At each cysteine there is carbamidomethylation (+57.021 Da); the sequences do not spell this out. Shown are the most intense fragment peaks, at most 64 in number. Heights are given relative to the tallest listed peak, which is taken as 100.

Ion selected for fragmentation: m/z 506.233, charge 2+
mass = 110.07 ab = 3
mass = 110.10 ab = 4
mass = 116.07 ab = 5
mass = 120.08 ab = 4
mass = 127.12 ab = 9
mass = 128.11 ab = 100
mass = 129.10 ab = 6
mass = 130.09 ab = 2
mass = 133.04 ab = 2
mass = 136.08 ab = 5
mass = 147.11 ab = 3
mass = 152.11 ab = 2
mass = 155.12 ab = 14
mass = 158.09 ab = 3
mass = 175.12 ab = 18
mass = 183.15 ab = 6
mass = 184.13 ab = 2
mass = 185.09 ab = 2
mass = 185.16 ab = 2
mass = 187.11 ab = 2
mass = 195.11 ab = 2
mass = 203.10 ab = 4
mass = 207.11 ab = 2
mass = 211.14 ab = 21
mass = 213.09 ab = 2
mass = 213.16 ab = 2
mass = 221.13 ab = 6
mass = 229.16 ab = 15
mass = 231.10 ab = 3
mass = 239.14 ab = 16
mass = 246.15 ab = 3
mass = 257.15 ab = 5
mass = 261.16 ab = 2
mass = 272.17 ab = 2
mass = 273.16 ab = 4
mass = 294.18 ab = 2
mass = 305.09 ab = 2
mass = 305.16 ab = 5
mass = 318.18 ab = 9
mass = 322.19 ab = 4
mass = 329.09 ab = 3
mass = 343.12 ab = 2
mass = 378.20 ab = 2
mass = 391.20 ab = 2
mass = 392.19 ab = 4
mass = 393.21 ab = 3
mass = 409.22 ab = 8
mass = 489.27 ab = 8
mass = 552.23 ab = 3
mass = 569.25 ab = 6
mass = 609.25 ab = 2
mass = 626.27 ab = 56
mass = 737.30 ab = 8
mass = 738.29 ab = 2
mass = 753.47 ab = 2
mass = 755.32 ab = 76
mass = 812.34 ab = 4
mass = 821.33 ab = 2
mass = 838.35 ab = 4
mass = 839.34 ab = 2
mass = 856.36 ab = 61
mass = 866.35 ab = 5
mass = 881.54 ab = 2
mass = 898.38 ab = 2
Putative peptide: (ac)-LTEGCSFR
Confidence: near certain, 99%
PTMs: acetylation on the N-terminus
Formula: C42H66N12O15S
Calculated mass: 1010.4491 Da
Bond coverage: 7 of 7
Precursor neutral mass: 1010.451 Da
Peak annotations:
175.12  y1
322.19  y2
409.22  y3
569.25  y4
626.27  y5
755.32  y6
856.36  y7
257.15  b2
158.09  y1-NH3
305.16  y2-NH3
392.19  y3-NH3
552.23  y4-NH3
609.25  y5-NH3
737.30  y6-H2O
738.29  y6-NH3
838.35  y7-H2O
839.34  y7-NH3
239.14  b2-H2O
128.11  a1
229.16  a2
203.10  internal-TE-CO
213.09  internal-TE-H2O
231.10  internal-TE
305.09  internal-GCS
120.08  imm(F)
133.04  imm(C(cam))

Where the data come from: Taxonomy: Homo sapiens. Digestion protease: trypsin. Acquired with HCD fragmentation.